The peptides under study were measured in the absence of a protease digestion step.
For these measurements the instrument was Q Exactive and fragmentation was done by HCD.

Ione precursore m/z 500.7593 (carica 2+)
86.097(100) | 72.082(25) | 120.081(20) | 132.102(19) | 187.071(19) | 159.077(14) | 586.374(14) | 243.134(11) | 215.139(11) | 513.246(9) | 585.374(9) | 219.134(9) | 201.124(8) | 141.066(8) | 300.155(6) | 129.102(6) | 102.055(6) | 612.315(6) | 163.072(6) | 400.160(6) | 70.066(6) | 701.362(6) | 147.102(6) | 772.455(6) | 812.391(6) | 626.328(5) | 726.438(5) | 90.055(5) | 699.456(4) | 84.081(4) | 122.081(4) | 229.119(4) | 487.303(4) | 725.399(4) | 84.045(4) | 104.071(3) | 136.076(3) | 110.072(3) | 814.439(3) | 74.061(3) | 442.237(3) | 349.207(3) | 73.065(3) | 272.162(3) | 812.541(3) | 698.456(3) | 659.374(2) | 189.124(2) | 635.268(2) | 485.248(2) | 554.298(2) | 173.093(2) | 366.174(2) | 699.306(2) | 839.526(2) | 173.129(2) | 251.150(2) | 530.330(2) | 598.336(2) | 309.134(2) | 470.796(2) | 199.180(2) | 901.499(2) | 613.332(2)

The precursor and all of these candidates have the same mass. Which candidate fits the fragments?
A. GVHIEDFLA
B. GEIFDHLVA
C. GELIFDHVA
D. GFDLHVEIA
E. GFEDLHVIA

GEIFDHLVA, labeled B. Matched b and y fragment ions: 1 for A, 9 for B, 7 for C, 1 for D and 2 for E.

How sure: very strong
Peak labels: 72.082 (immonium V); 84.045 (immonium E-H2O); 86.097 (immonium L/I); 90.055 (y1); 102.055 (immonium E); 110.072 (immonium H); 120.081 (immonium F); 159.077 (a2); 187.071 (b2); 189.124 (y2); 215.139 (internal EI-CO); 243.134 (internal EI); 251.150 (internal HL); 272.162 (a3); 300.155 (b3); 366.174 (internal DHL); 400.160 (internal FDH); 513.246 (internal IFDH); 554.298 (y5); 699.306 (b6); 701.362 (y6); 812.391 (b7); 814.439 (y7)